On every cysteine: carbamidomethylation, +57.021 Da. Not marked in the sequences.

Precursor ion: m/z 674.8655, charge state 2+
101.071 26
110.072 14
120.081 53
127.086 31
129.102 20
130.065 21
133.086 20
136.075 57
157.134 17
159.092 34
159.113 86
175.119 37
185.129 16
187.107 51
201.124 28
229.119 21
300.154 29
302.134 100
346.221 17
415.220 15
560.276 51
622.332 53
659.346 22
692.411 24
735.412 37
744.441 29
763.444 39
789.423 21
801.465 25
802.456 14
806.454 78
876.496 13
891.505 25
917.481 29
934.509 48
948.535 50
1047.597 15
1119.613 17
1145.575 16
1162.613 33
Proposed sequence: SVDLQALFEK[+43.0058]R (confidence 0.90)
Precursor error: +1.3 ppm | Bonds covered: 8 of 10 | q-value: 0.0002 | Protein match: N-acetyl-gamma-glutamyl-phosphate reductase (argC, Q9I5Q9)
Fragment assignments: imm Q at 101.071; imm F at 120.081; internal AL-CO at 157.134; a2 at 159.113; y1 at 175.119; internal AL at 185.129; b2 at 187.107; internal DL-CO at 201.124; internal DL at 229.119; b3 at 302.134; y2 at 346.221; b4 at 415.220; y4 at 622.332; y5 at 735.412; y6-NH3 at 789.423; y6 at 806.454; y7-NH3 at 917.481; y7 at 934.509; y8 at 1047.597; y9 at 1162.613

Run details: The origin of the sample is Pseudomonas aeruginosa BWHPSA046. Proteins were proteolysed with trypsin. Source instrument: Q Exactive Plus. Note that fragments of known charge are reported as if singly charged.